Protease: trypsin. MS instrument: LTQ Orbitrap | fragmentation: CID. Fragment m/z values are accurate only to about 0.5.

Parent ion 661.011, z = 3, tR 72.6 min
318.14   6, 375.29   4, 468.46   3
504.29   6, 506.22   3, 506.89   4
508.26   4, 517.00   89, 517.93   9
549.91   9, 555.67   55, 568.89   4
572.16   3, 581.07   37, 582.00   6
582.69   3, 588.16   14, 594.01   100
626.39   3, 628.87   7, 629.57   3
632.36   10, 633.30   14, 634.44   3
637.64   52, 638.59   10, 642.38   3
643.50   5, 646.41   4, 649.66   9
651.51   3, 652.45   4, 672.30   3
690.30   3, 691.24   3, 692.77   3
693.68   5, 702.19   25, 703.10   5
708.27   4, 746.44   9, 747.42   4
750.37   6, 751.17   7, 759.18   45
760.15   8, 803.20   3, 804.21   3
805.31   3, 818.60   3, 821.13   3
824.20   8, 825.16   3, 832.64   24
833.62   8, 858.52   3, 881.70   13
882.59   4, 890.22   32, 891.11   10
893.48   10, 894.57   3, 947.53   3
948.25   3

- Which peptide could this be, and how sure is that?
  SDDFNELKPNRYTIIR
Confidence in the match: 99%

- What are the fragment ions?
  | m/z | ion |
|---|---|
| 318.14 | b3 |
| 517.00 | y8++ |
| 555.67 | y13+++ |
| 581.07 | y9++ or b10++ |
| 594.01 | y14+++ |
| 632.36 | y15+++ |
| 637.64 | y10++ |
| 702.19 | y11++ |
| 708.27 | b6 |
| 759.18 | y12++ |
| 832.64 | y13++ |
| 890.22 | y14++ |
| 947.53 | y15++ |

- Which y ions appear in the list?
  y8, y10, y11, y12, y13, y14 and y15.

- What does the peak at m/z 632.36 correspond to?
  Assignment for m/z 632.36: y15+++, i.e. the last 15 residues (DDFNELKPNRYTIIR), charge 3+.

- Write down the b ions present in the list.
  b3 and b6.

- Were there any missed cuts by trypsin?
  1 missed: after R11.